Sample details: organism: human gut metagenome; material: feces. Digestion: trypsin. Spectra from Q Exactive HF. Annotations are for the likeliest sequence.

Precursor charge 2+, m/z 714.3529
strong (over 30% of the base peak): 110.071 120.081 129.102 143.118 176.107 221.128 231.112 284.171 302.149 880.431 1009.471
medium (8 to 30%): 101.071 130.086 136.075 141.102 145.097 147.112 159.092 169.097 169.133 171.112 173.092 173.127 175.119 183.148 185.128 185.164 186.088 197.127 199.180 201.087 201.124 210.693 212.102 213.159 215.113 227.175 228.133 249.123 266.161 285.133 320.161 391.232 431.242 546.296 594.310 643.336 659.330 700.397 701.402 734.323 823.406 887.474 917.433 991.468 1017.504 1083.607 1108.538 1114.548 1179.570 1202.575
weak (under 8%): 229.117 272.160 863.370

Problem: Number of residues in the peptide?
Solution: A total of 12 residues.

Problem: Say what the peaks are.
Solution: 101.071 (Imm-Q), 110.071 (Imm-H), 120.081 (Imm-F), 129.102 (y1-H2O), 130.086 (y1-NH3), 136.075 (Imm-Y), 143.118 (int. AV-CO), 145.097 (int. TA-CO), 147.112 (y1), 171.112 (int. AV), 173.092 (int. TA), 201.124 (int. VE-CO), 221.128 (a2), 229.117 (int. VE), 231.112 (b2-H2O), 249.123 (b2), 266.161 (y2-H2O), 272.160 (int. TAV), 284.171 (y2), 285.133 (int. FH), 302.149 (b3-H2O), 320.161 (b3), 431.242 (y3), 823.406 (y6), 880.431 (y7), 991.468 (y8-H2O), 1009.471 (y8), 1108.538 (y9), 1179.570 (y10)

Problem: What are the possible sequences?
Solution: {"FTAVEGTQYFHK": "99%"}

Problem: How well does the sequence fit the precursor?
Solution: The calculated value is m/z 714.3513, and the resulting error is +2.2 ppm.

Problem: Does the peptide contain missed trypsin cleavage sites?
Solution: No site was missed.

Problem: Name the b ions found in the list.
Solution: b2 and b3.